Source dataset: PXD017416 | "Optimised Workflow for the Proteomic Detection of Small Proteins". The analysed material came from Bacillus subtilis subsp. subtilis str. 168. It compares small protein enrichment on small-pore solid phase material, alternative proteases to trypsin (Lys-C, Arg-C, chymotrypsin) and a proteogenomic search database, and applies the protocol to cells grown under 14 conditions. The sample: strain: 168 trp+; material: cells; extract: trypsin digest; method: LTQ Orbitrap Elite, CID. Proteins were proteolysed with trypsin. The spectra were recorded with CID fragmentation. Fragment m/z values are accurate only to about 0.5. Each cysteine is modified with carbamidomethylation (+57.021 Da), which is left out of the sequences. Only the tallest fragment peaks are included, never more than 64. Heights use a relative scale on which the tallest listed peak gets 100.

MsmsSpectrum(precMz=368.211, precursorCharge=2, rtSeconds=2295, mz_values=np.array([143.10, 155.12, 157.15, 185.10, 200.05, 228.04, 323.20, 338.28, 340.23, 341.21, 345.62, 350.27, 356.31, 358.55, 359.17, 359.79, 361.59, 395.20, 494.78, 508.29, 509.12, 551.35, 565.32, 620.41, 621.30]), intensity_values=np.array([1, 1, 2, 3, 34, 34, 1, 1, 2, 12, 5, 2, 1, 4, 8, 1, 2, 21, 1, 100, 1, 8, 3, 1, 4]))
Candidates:
1) GGLGIYR 80%
2) GGLIGYR 10%
Observed mass: 734.407 Da
Fragment ions (top candidate):
| m/z | ion |
|---|---|
| 157.15 | y1-H2O |
| 200.05 | a3 |
| 228.04 | b3 |
| 359.17 | precursor-H2O^2 |
| 508.29 | y4 |
| 509.12 | y4 M+1 |
| 621.30 | y5 |